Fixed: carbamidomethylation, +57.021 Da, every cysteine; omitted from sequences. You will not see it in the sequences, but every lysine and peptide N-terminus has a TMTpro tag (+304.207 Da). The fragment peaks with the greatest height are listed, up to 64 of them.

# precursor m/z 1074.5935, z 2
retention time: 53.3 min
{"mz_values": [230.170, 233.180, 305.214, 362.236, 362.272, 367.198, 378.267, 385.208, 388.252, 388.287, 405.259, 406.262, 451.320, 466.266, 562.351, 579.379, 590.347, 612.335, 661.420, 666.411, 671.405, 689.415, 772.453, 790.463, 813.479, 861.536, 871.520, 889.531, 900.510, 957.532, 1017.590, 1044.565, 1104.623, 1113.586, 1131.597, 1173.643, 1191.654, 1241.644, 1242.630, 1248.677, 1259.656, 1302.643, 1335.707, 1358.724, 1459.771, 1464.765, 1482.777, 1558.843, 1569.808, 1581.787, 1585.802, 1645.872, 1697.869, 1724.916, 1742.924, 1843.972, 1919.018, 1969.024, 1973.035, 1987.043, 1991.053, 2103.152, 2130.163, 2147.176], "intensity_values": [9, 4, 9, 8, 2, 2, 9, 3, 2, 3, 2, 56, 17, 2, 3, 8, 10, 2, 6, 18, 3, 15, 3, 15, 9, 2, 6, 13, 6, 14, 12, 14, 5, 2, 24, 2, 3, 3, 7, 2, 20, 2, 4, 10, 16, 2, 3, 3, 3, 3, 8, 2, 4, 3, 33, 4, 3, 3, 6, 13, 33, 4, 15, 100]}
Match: TPSVTVQSSGSFSQK
ID confidence: 99%
Also possible: nothing close
Calculated monoisotopic mass: 2147.1719 Da
Precursor error: +0.2 ppm
Intensity explained: 64%
Bonds covered: 14 of 14
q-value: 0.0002
Precursor neutral mass: 2147.172 Da
Residues whose order the peaks leave open: none
Annotated peaks: 451.320 y1, 579.379 y2, 666.411 y3, 813.479 y4, 900.510 y5, 957.532 y6, 1044.565 y7, 1131.597 y8, 1259.656 y9, 1358.724 y10, 1459.771 y11, 1558.843 y12, 1645.872 y13, 1742.924 y14, 406.262 b1, 590.347 b3, 689.415 b4, 790.463 b5, 889.531 b6, 1017.590 b7, 1104.623 b8, 1191.654 b9, 1248.677 b10, 1335.707 b11, 1482.777 b12, 1569.808 b13, 1697.869 b14, 1113.586 y8-H2O, 1241.644 y9-H2O, 1242.630 y9-NH3, 1724.916 y14-H2O, 671.405 b4-H2O, 772.453 b5-H2O, 871.520 b6-H2O, 1173.643 b9-H2O, 1464.765 b12-H2O, 378.267 a1, 562.351 a3, 661.420 a4, 861.536 a6, 385.208 int. PSVT, 612.335 int. PSVTVQ, 305.214 cleaved tag

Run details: Biological source: Rattus norvegicus. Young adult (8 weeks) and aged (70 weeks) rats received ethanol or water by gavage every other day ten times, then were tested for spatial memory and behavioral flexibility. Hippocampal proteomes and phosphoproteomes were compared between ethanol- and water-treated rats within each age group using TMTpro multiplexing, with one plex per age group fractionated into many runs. Conditions of this sample: material: hippocampus; time: aged (70 weeks old at start); tmt mix: ethanol gavage and water gavage rats; fraction: 8. Peptides were generated by digestion with trypsin. These spectra were measured on Q Exactive HF.